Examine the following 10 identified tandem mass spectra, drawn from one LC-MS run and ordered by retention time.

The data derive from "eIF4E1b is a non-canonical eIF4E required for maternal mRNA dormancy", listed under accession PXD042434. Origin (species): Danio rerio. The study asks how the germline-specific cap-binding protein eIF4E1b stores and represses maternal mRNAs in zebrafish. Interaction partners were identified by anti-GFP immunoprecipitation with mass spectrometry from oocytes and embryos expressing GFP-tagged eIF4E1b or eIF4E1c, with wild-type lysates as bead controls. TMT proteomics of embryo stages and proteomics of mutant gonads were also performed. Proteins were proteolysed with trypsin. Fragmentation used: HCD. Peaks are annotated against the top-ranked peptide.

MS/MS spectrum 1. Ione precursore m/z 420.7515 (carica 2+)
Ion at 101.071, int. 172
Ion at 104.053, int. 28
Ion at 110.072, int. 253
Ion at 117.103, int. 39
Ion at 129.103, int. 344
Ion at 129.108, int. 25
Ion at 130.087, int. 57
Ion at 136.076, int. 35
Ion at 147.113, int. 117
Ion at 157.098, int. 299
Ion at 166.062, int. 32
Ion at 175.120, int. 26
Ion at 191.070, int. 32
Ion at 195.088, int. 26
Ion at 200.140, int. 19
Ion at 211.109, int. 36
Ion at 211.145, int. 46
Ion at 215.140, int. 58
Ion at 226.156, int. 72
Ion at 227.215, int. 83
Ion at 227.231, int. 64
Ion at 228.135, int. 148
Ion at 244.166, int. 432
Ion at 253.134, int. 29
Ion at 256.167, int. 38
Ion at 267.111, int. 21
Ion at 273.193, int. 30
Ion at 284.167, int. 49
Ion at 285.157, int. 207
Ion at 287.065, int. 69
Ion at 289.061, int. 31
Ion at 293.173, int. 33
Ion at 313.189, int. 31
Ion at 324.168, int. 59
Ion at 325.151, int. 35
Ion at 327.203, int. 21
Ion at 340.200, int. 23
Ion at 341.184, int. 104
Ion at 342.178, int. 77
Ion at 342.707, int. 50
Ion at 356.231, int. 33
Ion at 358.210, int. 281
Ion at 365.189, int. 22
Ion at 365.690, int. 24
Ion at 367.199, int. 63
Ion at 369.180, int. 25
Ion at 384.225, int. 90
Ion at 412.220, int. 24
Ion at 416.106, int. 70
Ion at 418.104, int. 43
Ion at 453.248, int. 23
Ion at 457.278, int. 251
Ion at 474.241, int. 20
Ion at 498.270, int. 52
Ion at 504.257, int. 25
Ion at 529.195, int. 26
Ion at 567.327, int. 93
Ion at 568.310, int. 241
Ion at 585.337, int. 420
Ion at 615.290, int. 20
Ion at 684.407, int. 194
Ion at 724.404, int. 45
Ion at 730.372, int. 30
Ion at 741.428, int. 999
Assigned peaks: y1 at 147.113, y2 at 244.166, y3 at 358.210, y4 at 457.278, y5 at 585.337, y5++ at 293.173, y6 at 684.407, y6++ at 342.707, y7 at 741.428, b2 at 157.098, b3 at 256.167, b4 at 384.225, y1-NH3 at 130.087, y2-H2O at 226.156, y3-H2O at 340.200, y3-NH3 at 341.184, y5-NH3 at 568.310, y7-NH3 at 724.404, b4-NH3 at 367.199, a2 at 129.103, a4 at 356.231, VQ-CO internal at 200.140, VQ internal at 228.135, GVQ internal at 285.157, VQV internal at 327.203, QVN internal at 342.178, imm. Q at 101.071
First choice: VGVQVNPK, secure

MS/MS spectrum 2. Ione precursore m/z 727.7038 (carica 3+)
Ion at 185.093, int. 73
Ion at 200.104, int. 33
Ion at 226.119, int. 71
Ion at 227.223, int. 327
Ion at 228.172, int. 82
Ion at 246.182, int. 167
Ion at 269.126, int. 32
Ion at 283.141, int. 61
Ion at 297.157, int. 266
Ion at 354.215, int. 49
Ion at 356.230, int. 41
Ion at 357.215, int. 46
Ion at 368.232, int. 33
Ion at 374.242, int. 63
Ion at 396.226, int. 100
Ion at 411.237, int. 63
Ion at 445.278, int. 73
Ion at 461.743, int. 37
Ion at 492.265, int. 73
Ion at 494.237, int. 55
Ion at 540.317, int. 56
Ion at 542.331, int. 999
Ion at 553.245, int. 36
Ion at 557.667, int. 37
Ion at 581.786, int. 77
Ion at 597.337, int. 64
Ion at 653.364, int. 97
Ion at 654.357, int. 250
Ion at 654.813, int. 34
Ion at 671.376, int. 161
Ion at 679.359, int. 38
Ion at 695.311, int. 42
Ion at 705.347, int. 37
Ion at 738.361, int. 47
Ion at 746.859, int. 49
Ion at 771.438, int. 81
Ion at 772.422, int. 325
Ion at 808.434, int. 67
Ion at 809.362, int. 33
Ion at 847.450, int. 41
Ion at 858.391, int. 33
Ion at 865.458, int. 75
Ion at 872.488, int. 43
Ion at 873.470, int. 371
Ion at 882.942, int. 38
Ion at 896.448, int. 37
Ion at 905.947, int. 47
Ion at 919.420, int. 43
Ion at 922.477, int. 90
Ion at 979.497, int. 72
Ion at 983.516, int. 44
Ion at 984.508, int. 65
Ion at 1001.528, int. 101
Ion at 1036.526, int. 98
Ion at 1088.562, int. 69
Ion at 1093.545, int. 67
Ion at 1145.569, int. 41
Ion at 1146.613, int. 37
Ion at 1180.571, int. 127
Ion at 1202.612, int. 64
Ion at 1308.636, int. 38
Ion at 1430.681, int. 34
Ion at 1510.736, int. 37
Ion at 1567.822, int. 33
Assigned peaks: y2 at 246.182, y3 at 374.242, y4 at 445.278, y5 at 542.331, y6 at 671.376, y7 at 772.422, y8 at 873.470, y9 at 1001.528, y10 at 1088.562, y11 at 1145.569, y12 at 1202.612, y16 at 1430.681, b6 at 540.317, b7 at 597.337, b8 at 654.357, b10 at 808.434, b11 at 865.458, b12 at 922.477, b12++ at 461.743, b13 at 979.497, b14 at 1036.526, b15 at 1093.545, b16 at 1180.571, b17 at 1308.636, b17++ at 654.813, b18++ at 705.347, b19 at 1510.736, y2-H2O at 228.172, y3-H2O at 356.230, y3-NH3 at 357.215, y9-H2O at 983.516, y9-NH3 at 984.508, y9-H2O++ at 492.265, y21-H2O++ at 896.448, b3-H2O at 226.119, b4-H2O at 354.215, b11-H2O at 847.450, b16-H2O++ at 581.786, b19-H2O++ at 746.859, AQ internal at 200.104, GGPG internal at 269.126, PAGG internal at 283.141, PAQ internal at 297.157, PAQV internal at 396.226
First choice: GSVKPAGGPGGGGGGSQTTQ[Deamidated]PAQVK, secure

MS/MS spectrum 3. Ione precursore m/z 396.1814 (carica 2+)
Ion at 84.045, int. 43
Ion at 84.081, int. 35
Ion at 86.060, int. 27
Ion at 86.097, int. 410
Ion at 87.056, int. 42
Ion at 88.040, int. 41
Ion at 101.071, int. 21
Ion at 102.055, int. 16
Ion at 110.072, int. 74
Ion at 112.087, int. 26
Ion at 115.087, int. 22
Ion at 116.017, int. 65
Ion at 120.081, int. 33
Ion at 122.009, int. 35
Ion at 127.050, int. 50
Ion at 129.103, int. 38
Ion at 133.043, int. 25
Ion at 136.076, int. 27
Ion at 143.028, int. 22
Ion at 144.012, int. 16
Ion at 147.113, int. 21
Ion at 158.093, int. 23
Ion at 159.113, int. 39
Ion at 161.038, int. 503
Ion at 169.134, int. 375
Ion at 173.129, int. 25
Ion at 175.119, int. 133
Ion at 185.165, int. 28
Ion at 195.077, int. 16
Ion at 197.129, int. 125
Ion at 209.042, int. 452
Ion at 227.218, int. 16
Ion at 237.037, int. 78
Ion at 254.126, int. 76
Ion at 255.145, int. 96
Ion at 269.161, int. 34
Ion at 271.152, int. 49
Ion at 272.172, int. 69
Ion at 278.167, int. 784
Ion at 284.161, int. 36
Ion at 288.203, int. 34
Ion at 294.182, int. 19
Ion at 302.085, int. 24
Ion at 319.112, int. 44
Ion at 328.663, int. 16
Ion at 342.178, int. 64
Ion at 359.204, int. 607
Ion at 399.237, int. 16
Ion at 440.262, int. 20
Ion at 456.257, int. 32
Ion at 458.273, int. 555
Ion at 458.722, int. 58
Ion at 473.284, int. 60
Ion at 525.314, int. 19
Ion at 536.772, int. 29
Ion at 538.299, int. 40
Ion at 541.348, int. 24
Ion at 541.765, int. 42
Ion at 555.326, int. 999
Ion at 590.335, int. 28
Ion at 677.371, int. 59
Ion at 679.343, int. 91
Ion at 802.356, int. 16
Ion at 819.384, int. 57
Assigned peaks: y1 at 175.119, y2 at 272.172, y3 at 359.204, y4 at 458.273, y5 at 555.326, y5++ at 278.167, b2 at 237.037, y1-NH3 at 158.093, y2-NH3 at 255.145, y3-NH3 at 342.178, y4-H2O at 440.262, y5-NH3 at 538.299, y5-H2O++ at 269.161, a2 at 209.042, PV-CO internal at 169.134, PV internal at 197.129, PVS internal at 284.161, imm. R-NH3 at 112.087
First choice: SC[+45.9877]PVSPR, probable

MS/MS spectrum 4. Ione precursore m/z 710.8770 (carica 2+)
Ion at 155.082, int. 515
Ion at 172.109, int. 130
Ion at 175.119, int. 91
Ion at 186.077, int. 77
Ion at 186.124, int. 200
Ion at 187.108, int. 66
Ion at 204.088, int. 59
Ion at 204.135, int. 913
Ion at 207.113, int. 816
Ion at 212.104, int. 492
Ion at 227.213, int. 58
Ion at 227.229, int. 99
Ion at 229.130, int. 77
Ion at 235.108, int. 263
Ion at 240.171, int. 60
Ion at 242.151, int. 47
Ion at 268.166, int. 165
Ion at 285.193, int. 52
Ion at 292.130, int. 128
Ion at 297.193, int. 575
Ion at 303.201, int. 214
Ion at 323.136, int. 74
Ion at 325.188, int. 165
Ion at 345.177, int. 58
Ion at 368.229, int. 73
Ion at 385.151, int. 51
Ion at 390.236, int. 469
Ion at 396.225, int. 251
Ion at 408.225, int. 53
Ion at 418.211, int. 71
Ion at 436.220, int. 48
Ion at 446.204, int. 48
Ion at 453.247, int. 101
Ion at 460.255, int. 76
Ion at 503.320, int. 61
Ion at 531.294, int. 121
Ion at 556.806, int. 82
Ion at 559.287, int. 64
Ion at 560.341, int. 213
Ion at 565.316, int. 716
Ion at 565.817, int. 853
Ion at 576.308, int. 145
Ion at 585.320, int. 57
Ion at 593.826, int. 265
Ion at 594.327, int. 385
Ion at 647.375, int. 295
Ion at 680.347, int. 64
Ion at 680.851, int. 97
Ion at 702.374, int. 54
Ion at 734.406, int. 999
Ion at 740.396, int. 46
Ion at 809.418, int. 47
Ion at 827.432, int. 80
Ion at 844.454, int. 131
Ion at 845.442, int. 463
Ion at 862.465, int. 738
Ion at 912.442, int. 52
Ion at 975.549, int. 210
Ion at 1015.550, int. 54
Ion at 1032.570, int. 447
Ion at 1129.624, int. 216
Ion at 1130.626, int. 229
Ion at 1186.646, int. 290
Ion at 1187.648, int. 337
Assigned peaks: y2 at 204.135, y3 at 303.201, y4 at 390.236, y5 at 503.320, y6 at 560.341, y7 at 647.375, y8 at 734.406, y9 at 862.465, y10 at 975.549, y11 at 1032.570, y12 at 1129.624, y12++ at 565.316, y13 at 1186.646, y13++ at 593.826, b2 at 235.108, b3 at 292.130, b5 at 446.204, b6 at 559.287, y2-H2O at 186.124, y2-NH3 at 187.108, y3-H2O at 285.193, y9-H2O at 844.454, y9-NH3 at 845.442, y11-NH3 at 1015.550, y12-NH3++ at 556.806, a2 at 207.113, a5 at 418.211, a6 at 531.294, GP internal at 155.082, GPG internal at 212.104, LQ internal at 242.151, PGL internal at 268.166, GPGL internal at 325.188, SSGL internal at 345.177, PGLQ internal at 396.225, y12++ 13C at 565.817, y13++ 13C at 594.327, y12 13C at 1130.626, y13 13C at 1187.648
First choice: AYGPGLQSSGLSVGK, secure

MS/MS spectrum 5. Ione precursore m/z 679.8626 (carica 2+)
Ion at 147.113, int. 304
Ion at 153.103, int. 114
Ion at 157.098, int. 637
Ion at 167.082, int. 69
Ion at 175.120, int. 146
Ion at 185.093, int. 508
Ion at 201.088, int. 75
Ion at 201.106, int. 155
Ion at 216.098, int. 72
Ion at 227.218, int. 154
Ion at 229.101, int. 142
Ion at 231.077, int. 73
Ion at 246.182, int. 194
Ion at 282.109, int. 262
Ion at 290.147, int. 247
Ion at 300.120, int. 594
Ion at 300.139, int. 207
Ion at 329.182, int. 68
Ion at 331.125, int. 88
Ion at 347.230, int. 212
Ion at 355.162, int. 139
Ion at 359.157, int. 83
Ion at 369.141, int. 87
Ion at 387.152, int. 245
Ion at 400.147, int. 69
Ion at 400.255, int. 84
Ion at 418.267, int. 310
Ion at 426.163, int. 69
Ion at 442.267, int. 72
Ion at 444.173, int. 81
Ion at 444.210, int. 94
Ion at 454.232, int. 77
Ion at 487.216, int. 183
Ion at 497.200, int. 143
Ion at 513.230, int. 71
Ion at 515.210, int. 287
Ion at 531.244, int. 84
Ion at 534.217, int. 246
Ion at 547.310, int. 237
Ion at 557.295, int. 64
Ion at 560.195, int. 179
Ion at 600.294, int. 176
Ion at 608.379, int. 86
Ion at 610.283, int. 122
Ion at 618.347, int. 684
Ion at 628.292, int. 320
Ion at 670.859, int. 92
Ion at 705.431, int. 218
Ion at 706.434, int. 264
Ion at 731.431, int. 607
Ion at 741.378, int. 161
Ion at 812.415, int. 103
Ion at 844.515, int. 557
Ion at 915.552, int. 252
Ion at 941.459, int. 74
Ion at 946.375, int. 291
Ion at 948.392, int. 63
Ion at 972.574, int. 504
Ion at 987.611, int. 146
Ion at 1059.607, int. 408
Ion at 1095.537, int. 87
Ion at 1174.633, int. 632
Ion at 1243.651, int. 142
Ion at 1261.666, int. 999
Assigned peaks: y1 at 147.113, y2 at 246.182, y3 at 347.230, y4 at 418.267, y5 at 547.310, y6 at 618.347, y7 at 731.431, y8 at 844.515, y9 at 915.552, y10 at 972.574, y11 at 1059.607, y12 at 1174.633, y13 at 1261.666, b2 at 185.093, b3 at 300.120, b4 at 387.152, b5 at 444.173, b6 at 515.210, b7 at 628.292, b8 at 741.378, b9 at 812.415, b10 at 941.459, y4-H2O at 400.255, y13-H2O at 1243.651, b2-H2O at 167.082, b3-H2O at 282.109, b4-H2O at 369.141, b5-H2O at 426.163, b6-H2O at 497.200, b7-H2O at 610.283, b12-H2O at 1095.537, a2 at 157.098, a4 at 359.157, a6 at 487.216, precursor-H2O++ at 670.859, AE internal at 201.088, SGA internal at 216.098, SGAL internal at 329.182, DSGA internal at 331.125
First choice: PSDSGALIAEATVK, secure

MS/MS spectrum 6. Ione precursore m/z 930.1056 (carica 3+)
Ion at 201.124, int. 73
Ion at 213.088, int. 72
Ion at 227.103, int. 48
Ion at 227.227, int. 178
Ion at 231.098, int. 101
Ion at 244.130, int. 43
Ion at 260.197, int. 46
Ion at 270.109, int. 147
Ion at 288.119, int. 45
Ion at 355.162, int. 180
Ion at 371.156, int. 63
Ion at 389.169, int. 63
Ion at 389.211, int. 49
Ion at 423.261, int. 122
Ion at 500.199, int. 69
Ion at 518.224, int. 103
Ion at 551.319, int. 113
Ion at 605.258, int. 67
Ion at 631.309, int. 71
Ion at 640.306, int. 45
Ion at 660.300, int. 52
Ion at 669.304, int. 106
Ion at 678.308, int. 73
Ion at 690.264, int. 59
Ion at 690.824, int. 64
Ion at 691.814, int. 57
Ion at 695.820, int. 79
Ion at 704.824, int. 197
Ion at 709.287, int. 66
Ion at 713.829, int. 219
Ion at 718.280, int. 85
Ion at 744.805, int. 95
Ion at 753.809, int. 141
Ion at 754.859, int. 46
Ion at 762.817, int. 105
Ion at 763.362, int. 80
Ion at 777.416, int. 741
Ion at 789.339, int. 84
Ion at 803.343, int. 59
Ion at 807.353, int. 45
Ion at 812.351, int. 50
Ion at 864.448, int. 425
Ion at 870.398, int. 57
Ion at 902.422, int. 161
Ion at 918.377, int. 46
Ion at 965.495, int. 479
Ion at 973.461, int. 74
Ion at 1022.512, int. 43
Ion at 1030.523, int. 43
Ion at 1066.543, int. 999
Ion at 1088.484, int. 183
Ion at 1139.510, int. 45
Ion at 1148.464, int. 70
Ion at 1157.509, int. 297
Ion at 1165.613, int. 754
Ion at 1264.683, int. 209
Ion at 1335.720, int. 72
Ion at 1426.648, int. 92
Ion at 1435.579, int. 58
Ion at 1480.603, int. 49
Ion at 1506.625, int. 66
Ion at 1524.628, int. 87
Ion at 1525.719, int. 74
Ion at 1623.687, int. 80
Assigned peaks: y2 at 260.197, y3 at 423.261, y4 at 551.319, y6 at 777.416, y6++ at 389.211, y7 at 864.448, y8 at 965.495, y9 at 1066.543, y10 at 1165.613, y11 at 1264.683, y12 at 1335.720, b3 at 288.119, b4 at 389.169, b8 at 902.422, b9 at 973.461, b10 at 1088.484, b14 at 1524.628, b14++ at 762.817, b15 at 1623.687, b15++ at 812.351, b3-H2O at 270.109, b4-H2O at 371.156, b5-H2O at 500.199, b11-H3PO4 at 1157.509, b13-H2O at 1435.579, b13-H3PO4++ at 678.308, b14-H3PO4 at 1426.648, b14-H2O at 1506.625, b14-H3PO4++ at 713.829, b14-H2O++ at 753.809, b15-H3PO4 at 1525.719, b15-H3PO4++ at 763.362, b15-H2O++ at 803.343, VT internal at 201.124, TE-H2O internal at 213.088, PE internal at 227.103, TE internal at 231.098, PEQ internal at 355.162, PEQY internal at 518.224, PEQYI internal at 631.309
First choice: GTETEEVRADS[Phospho]PTAVVTTSPEQYIK, secure

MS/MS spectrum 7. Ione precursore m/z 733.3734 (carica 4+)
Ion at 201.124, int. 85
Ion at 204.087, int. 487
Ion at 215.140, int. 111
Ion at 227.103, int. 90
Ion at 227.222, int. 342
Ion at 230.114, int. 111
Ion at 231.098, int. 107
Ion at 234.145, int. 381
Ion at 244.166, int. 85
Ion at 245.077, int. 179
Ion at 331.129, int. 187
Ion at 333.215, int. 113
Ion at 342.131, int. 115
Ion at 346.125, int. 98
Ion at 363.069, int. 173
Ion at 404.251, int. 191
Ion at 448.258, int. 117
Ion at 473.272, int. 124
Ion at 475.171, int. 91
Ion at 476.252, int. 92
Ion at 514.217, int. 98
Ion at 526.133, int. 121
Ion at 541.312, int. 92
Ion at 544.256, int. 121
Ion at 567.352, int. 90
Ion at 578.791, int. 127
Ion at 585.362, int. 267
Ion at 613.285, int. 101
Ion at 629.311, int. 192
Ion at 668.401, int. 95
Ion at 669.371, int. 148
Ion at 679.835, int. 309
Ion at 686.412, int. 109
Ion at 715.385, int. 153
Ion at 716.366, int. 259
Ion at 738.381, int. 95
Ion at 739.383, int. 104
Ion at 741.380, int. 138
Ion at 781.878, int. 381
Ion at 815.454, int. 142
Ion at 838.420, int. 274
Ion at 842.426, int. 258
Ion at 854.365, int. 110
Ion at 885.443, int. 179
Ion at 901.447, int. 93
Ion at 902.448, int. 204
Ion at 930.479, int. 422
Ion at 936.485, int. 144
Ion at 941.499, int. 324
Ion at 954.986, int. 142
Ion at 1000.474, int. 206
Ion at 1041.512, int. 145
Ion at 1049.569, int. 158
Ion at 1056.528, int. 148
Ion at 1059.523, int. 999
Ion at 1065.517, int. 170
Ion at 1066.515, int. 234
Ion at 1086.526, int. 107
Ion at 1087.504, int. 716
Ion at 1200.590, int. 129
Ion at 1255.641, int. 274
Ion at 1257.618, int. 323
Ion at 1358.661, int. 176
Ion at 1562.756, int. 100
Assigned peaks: y2 at 234.145, y3 at 333.215, y4 at 404.251, y5 at 541.312, y6 at 669.371, y8 at 885.443, y9 at 1000.474, y10 at 1087.504, y10++ at 544.256, y11 at 1200.590, y12 at 1257.618, y12++ at 629.311, y13 at 1358.661, y13++ at 679.835, y15 at 1562.756, y15++ at 781.878, y16++ at 838.420, y18++ at 936.485, b5 at 585.362, b6 at 686.412, b7 at 815.454, b8 at 930.479, b9 at 1059.523, b10++ at 578.791, b11 at 1255.641, b5-H2O at 567.352, b6-H2O at 668.401, b9-H2O at 1041.512, LS internal at 201.124, TI internal at 215.140, EP internal at 227.103, ET internal at 231.098, ED internal at 245.077, DEP internal at 342.131, TED internal at 346.125, TEDE internal at 475.171
First choice: KLETITEDEPVLGFTGLSDTN[Deamidated]QHAVSK, probable

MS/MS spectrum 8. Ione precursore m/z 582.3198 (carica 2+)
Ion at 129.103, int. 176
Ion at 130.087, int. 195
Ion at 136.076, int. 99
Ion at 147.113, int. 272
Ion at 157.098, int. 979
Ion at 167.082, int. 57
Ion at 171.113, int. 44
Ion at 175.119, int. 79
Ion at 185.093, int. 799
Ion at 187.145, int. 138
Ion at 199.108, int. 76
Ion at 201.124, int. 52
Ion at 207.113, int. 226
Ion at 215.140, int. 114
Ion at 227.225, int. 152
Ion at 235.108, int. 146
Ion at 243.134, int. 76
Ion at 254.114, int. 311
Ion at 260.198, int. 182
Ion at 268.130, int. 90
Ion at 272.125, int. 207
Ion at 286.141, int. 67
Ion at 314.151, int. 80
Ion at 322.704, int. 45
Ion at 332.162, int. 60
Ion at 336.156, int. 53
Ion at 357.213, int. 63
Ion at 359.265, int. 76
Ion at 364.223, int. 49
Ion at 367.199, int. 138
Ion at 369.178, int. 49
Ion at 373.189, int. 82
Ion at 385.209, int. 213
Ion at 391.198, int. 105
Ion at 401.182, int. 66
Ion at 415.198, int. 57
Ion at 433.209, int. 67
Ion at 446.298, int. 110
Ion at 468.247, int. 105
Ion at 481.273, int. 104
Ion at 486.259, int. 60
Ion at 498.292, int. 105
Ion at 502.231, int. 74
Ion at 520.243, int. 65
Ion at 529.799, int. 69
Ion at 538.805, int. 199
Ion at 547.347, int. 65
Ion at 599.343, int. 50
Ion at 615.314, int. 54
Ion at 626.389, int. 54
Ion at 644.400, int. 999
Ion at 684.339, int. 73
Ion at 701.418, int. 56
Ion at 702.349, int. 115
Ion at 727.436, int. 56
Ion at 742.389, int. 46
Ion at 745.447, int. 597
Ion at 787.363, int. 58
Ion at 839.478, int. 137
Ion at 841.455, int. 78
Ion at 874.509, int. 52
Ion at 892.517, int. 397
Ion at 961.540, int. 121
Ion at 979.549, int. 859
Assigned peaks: y1 at 147.113, y2 at 260.198, y3 at 359.265, y4 at 446.298, y5 at 547.347, y6 at 644.400, y6++ at 322.704, y7 at 745.447, y8 at 892.517, y9 at 979.549, y10++ at 538.805, b2 at 185.093, b3 at 272.125, b5 at 520.243, y1-H2O at 129.103, y1-NH3 at 130.087, y6-H2O at 626.389, y7-H2O at 727.436, y7-H2O++ at 364.223, y8-H2O at 874.509, y9-H2O at 961.540, y9-H2O++ at 481.273, y10-H2O++ at 529.799, b2-H2O at 167.082, b3-H2O at 254.114, b4-H2O at 401.182, b5-H2O at 502.231, b8-H2O at 787.363, a2 at 157.098, TP-CO internal at 171.113, TP internal at 199.108, SF-CO internal at 207.113, SF internal at 235.108, PTS-H2O internal at 268.130, PTS internal at 286.141, PSF-H2O internal at 314.151, PSF internal at 332.162, SFT internal at 336.156, PTSV internal at 385.209, PSFT internal at 433.209, PTSVI internal at 498.292
First choice: SPSFTPTSVIK, secure

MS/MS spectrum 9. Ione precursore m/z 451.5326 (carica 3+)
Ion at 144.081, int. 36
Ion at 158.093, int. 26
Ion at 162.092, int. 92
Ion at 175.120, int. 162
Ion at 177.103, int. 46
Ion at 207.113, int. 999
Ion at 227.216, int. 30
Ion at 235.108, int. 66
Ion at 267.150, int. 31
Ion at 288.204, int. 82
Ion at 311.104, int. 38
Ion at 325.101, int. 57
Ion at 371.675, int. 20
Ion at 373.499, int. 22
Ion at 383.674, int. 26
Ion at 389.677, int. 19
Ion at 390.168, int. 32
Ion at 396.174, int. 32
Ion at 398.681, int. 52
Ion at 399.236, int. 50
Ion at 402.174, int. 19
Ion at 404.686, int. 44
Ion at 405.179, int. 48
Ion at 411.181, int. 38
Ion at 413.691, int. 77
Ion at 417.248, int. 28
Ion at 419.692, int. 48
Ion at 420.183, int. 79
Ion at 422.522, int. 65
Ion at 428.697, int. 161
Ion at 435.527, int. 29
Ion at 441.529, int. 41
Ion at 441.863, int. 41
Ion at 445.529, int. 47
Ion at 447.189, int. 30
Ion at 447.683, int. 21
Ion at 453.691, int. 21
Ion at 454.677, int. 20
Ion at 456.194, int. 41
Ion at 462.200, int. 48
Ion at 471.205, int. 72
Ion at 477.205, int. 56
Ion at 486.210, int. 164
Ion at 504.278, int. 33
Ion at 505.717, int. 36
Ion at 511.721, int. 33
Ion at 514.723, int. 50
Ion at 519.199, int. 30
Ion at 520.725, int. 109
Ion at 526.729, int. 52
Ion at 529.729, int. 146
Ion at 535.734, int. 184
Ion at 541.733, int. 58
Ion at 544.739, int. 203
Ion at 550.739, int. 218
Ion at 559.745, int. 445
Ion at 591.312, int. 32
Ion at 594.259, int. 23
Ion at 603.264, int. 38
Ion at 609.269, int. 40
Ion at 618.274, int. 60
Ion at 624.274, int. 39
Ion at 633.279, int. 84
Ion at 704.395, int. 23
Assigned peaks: y1 at 175.120, y2 at 288.204, y3 at 417.248, y4 at 504.278, y5 at 591.312, y6 at 704.395, y8++ at 486.210, y9++ at 559.745, y9+++ at 373.499, y10++ at 633.279, y10+++ at 422.522, b2 at 235.108, y1-NH3 at 158.093, y3-H2O at 399.236, y8-H2O++ at 477.205, y9-H2O++ at 550.739, y10-H2O++ at 624.274, a2 at 207.113, precursor-H2O+++ at 445.529
First choice: SFFDNISSELR, carrying a calcium ion in place of two protons (+37.947 Da) at an undetermined site, probable

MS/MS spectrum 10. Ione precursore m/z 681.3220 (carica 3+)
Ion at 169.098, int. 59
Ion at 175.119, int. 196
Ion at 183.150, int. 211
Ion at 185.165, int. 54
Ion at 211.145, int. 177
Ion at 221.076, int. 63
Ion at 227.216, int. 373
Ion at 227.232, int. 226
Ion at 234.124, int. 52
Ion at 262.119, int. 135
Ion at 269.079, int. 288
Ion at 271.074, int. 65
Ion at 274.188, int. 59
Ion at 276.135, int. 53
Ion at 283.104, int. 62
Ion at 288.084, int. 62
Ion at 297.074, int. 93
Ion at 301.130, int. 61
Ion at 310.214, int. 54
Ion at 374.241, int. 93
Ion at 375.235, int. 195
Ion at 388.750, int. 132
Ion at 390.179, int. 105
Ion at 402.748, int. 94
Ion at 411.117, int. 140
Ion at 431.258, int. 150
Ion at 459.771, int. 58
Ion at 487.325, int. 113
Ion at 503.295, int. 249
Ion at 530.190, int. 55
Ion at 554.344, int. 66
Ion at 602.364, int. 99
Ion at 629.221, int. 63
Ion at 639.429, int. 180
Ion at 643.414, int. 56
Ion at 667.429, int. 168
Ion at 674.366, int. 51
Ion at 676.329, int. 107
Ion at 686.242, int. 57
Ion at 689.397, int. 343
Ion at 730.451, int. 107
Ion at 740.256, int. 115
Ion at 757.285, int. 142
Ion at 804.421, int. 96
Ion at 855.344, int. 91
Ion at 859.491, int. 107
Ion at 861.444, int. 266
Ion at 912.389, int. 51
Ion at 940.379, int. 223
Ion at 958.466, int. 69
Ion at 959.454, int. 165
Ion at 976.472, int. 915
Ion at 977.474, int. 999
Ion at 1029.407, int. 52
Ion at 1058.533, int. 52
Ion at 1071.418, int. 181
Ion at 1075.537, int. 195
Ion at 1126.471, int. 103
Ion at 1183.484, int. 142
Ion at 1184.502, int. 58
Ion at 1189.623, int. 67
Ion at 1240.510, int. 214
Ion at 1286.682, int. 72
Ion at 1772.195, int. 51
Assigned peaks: y1 at 175.119, y2 at 274.188, y3 at 375.235, y4 at 503.295, y5 at 602.364, y6 at 689.397, y7 at 804.421, y8 at 861.444, y9 at 976.472, y10 at 1075.537, b2 at 297.074, b3 at 411.117, b5 at 686.242, b6 at 757.285, y9-H2O at 958.466, y9-NH3 at 959.454, b6-NH3 at 740.256, a2 at 269.079, N[+0.9840]GD internal at 288.084, PLV internal at 310.214, NFQ internal at 390.179, y9 13C at 977.474
First choice: C[+45.9877]FNFQAPLVN[+0.9840]GDSVQTVR, probable